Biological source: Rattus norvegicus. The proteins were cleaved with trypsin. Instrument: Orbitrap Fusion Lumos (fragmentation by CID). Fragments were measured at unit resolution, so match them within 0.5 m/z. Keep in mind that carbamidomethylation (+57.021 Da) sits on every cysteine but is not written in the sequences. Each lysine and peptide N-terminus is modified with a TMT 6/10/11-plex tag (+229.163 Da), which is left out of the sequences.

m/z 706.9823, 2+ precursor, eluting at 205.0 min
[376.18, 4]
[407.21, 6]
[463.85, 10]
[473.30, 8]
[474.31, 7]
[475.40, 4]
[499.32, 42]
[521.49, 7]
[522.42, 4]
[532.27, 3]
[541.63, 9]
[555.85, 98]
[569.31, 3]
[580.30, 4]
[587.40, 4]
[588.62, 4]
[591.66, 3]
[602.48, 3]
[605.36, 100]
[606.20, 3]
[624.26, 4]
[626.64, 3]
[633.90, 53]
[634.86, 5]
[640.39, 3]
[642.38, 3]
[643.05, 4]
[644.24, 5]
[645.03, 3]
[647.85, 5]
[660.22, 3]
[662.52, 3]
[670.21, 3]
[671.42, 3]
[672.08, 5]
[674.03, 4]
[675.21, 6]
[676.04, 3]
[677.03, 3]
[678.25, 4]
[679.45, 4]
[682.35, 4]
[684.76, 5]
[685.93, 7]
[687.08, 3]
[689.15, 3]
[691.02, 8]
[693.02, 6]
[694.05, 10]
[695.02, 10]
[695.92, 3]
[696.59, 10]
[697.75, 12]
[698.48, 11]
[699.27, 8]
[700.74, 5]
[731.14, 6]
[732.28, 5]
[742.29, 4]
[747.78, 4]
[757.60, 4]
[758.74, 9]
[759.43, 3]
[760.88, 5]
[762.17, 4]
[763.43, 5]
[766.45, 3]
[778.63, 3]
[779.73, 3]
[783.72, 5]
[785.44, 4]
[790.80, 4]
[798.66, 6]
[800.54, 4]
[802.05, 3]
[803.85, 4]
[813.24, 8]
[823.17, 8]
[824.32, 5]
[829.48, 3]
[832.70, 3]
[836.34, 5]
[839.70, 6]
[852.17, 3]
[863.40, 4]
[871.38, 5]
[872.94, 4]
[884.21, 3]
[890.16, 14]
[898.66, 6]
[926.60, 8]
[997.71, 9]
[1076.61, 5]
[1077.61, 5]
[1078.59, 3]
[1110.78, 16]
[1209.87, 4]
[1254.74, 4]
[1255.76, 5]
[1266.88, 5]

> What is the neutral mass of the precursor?
The neutral mass is 1411.950 Da, from (m/z − 1.00728) × 2.

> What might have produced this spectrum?
KLLLAIVGQ (confidence 95%)

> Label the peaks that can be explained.
mz,ion
463.85,b4^2
499.32,b5^2
555.85,b6^2
587.40,b1
605.36,b7^2
633.90,b8^2
697.75,p-H2O^2
926.60,b4
997.71,b5
1110.78,b6
1209.87,b7
1266.88,b8

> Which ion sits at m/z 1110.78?
The peak at m/z 1110.78 is the ion b6, which here means the first 6 residues (KLLLAI), charge 1+.

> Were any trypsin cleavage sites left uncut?
1 (after K1).

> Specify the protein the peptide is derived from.
Annexin (Anxa7, F7F6D1), residues 489 to 497.